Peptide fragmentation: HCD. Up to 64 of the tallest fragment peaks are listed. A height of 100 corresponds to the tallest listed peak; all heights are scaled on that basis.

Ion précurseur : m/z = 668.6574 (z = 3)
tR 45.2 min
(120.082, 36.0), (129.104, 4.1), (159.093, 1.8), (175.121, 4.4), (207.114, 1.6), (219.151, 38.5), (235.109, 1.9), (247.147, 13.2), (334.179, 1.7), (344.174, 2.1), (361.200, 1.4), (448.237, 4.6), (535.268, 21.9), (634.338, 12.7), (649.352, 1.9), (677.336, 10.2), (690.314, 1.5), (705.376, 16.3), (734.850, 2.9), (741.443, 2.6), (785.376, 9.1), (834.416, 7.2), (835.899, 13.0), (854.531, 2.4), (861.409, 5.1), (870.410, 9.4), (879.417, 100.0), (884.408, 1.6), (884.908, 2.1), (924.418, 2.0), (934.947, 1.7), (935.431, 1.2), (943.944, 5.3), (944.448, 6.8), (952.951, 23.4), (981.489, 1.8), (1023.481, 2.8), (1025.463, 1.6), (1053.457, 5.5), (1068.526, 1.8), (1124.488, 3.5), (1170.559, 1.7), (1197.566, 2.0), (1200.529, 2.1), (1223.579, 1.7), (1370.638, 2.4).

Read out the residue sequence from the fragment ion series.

The 3+ precursor ion, m/z 668.6574, has neutral mass 2002.950 Da.

The y-ion series, read from the C-terminus, with a start of 19.018 (water plus a proton):
y1 175.121: +156.103 = R
y2 361.200: +186.079 = W
y3 448.237: +87.037 = S
y4 535.268: +87.031 = S
y5 634.338: +99.070 = V
y6 705.376: +71.038 = A
y7 834.416: +129.040 = E
y8 981.489: +147.073 = F
y9 1068.526: +87.037 = S
y10 1197.566: +129.040 = E
Delta (MH+ - last y): 806.39 = a gap that this step does not resolve

b ladder as read from the N-terminus, with a proton (1.007) as the base:
b2 247.147: +246.140 = a gap that may be F + V (this step gives no order)
b3 334.179: +87.032 = S
b 1023.481: +689.302 = a gap that this step does not resolve
b 1170.559: +147.078 = F
b 1370.638: +200.079 = a gap that may be A + E (this step gives no order)

The complement of y 1197.566 lies 473.22 from b 334.179: a gap that this step does not resolve

The steps fix <246.140>S<473.22>ESFEAVSSWR, where a mass stands for residues that they leave open.

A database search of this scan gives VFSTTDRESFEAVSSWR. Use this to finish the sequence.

The gap of 246.140 is VF, calculated 246.137.
The gap of 473.22 is TTDR, calculated 473.223.
The peptide's calculated mass is 2002.938 Da.

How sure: very high
Ion assignments:
120.082	immonium F
159.093	immonium W
175.121	y1
207.114	internal-FS-CO
219.151	a2
235.109	internal-FS
247.147	b2
334.179	b3
344.174	y2-NH3
361.200	y2
448.237	y3
535.268	y4
634.338	y5
677.336	y11++
705.376	y6
734.850	y12++
785.376	y13++
834.416	y7
835.899	y14++
870.410	y15-H2O++
879.417	y15++
943.944	y16-H2O++
944.448	y16-NH3++
952.951	y16++
981.489	y8
1023.481	b9
1068.526	y9
1170.559	b10
1197.566	y10
1370.638	b12